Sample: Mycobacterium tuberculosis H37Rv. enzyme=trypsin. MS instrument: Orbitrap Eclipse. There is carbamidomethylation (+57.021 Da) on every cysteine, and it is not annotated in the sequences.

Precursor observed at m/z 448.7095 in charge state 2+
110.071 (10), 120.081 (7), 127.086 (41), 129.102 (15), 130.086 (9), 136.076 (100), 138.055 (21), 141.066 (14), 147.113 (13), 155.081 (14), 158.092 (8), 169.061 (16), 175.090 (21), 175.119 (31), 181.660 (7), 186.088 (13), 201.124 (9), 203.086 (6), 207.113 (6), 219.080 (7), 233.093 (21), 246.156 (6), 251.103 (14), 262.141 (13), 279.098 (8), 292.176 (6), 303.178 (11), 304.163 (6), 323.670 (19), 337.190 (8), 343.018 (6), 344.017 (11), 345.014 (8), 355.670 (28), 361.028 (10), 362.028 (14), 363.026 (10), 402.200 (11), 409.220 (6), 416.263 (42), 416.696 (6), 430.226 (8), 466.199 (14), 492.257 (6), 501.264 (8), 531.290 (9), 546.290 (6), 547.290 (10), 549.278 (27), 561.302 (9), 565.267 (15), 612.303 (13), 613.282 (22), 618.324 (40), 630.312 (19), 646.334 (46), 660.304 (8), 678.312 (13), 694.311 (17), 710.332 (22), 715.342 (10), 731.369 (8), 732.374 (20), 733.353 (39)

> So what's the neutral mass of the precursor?
By the relation M = (m/z − 1.00728) × 2, M is 895.404 Da.

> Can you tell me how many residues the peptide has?
Peptide length = 8 residues.

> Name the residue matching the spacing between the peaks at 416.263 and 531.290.
Here the gap is 115.027, a match for aspartate (D) with its residue mass of 115.027.

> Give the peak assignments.
* 136.08 = Imm-Y
* 158.09 = y1-NH3
* 175.12 = y1
* 246.16 = y2
* 251.10 = a2
* 279.10 = b2
* 303.18 = y3
* 416.26 = y4
* 531.29 = y5
* 618.32 = y6
* 715.34 = y7-H2O
* 733.35 = y7

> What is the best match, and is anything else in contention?
YDSDLGAR
Posterior probability: 0.99

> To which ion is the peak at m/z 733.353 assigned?
What appears at m/z 733.353 is y7, namely the last 7 residues (DSDLGAR), charge 1+.

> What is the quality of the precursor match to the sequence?
Compared with the calculated m/z (448.7091), the error amounts to +1.0 ppm.

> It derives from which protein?
HTH-type transcriptional repressor Rv3405c (Rv3405c, P9WMC3), residues 132 to 139.